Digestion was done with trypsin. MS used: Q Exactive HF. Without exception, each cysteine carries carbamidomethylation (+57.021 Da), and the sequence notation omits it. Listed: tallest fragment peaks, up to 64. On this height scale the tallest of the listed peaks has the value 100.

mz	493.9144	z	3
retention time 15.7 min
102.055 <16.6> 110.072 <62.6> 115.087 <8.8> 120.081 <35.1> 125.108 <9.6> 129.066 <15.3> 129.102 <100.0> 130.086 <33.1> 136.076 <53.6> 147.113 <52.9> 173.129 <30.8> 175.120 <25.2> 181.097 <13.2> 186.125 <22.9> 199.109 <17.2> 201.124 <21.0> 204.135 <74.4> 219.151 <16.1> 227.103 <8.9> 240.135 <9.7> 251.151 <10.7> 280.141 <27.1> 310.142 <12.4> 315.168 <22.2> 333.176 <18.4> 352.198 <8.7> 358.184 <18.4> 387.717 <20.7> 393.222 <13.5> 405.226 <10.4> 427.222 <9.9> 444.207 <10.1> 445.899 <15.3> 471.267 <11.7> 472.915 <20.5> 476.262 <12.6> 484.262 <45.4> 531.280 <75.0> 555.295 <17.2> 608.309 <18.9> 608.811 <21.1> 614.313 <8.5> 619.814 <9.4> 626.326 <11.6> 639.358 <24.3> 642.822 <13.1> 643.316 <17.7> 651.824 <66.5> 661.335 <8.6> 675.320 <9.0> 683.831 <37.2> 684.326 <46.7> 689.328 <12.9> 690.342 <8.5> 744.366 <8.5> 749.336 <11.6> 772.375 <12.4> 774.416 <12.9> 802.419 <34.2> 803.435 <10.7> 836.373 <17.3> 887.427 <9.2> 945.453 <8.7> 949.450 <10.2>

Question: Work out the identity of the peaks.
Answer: 147.113 = y1+ +K, 204.135 = y2+ +G, 333.176 = y3+ +E, 531.280 = y5+ +PT, 683.831 = y12++, 201.124 = b2+ +LS, 315.168 = b3+ +N, 471.267 = b4+ +R, 639.358 = b6+ +PA, 802.419 = b7+ +Y, 949.450 = b8+ +M[+15.9949], 129.102 = y1-H2O+, 130.086 = y1-NH3+, 186.125 = y2-H2O+, 614.313 = y6-CH4SO+, 651.824 = y12-CH4SO++, 675.320 = y12-NH3++, 173.129 = a2+, 358.184 = internal-SNR, 102.055 = immonium E, 136.076 = immonium Y

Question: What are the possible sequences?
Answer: LSNRPAYM[+15.9949]PTEGK
Assignment confidence: confident, 99%

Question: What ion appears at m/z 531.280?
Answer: mz=531.280; ion=y5+; description=the last 5 residues (PTEGK), charge 1+